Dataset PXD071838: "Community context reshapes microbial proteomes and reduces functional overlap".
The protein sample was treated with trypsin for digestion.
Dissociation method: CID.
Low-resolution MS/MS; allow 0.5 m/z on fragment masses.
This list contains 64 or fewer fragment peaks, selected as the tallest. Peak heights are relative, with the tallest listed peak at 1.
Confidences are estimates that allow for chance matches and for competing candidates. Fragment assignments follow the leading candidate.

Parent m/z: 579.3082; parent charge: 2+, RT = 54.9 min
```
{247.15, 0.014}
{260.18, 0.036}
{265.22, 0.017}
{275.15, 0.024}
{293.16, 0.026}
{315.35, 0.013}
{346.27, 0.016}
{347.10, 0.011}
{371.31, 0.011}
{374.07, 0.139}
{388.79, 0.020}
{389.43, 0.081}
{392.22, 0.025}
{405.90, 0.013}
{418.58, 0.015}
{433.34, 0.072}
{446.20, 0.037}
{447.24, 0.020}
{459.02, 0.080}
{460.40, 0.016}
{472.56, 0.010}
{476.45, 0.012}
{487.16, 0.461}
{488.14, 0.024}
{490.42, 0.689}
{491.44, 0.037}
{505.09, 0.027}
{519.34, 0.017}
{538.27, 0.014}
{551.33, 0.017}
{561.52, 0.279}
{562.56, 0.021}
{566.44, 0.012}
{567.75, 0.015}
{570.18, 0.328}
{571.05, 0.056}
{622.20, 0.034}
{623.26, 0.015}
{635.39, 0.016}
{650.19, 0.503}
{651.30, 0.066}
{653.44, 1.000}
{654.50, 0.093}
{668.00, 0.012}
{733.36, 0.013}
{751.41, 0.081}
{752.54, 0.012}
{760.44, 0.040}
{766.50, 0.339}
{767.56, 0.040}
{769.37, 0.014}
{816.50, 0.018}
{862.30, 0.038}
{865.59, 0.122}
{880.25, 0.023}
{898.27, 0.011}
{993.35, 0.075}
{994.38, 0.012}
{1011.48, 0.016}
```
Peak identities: {"260.18": "y2", "275.15": "b2-18", "293.16": "b2", "374.07": "b3-18", "389.43": "y3", "392.22": "b3", "433.34": "y7^2", "490.42": "y4", "491.44": "y4 13C", "570.18": "precursor-18^2", "653.44": "y5", "654.50": "y5 13C", "751.41": "b6-18", "752.54": "b6-18 13C", "766.50": "y6", "767.56": "y6 13C", "865.59": "y7"}
Best match: EYVLYTELK
How sure: secure
Modified residues: none
Elemental formula: C55H84N10O17
Theoretical neutral mass: 1156.6016 Da
Share of listed intensity explained: 59%
Backbone bonds with an ion: 6 of 8
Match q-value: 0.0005
Protein match: Listeria/Bacterioides repeat-containing protein (SAMN02745229_03511, A0A1M6DFM6)
Residues: 1018-1026
Measured neutral mass: 1156.602 Da
Stretches of unproven order: E1-Y2, L8-K9